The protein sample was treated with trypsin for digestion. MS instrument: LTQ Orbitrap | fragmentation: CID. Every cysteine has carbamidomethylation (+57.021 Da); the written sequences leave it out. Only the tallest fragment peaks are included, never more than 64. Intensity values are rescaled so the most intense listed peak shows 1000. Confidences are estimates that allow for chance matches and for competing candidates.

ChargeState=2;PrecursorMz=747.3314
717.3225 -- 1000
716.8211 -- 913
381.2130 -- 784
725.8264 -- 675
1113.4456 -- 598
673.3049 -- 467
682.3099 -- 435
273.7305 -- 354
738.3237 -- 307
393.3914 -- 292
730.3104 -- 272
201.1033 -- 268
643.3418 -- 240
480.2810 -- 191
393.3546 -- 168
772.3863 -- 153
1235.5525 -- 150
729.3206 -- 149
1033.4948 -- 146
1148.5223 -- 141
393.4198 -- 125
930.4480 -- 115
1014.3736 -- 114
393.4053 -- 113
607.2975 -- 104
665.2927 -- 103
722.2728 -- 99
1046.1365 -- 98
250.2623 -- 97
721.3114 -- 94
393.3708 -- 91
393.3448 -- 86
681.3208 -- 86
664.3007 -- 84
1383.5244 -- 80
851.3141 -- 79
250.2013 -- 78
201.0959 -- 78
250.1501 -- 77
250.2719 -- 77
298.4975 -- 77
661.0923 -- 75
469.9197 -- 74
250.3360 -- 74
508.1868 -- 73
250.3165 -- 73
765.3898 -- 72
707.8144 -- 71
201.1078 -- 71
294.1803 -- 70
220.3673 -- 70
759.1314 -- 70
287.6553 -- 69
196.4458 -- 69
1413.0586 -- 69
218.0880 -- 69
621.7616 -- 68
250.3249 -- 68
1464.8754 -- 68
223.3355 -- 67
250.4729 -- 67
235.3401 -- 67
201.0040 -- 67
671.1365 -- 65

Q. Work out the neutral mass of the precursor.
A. The expression (m/z − 1.00728) × 2 evaluates to 1492.648 Da.

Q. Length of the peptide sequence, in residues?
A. Peptide length = 12 residues.

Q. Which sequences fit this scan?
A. [+43.0058]-SQSDNFEYVSFK
Match probability: 0.90

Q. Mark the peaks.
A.
- 294.1803: y2
- 381.2130: y3
- 480.2810: y4
- 643.3418: y5
- 673.3049: y11-H2O^2
- 682.3099: y11^2
- 722.2728: b6
- 738.3237: p-H2O^2
- 772.3863: y6
- 851.3141: b7
- 1014.3736: b8
- 1033.4948: y8
- 1113.4456: b9
- 1148.5223: y9
- 1235.5525: y10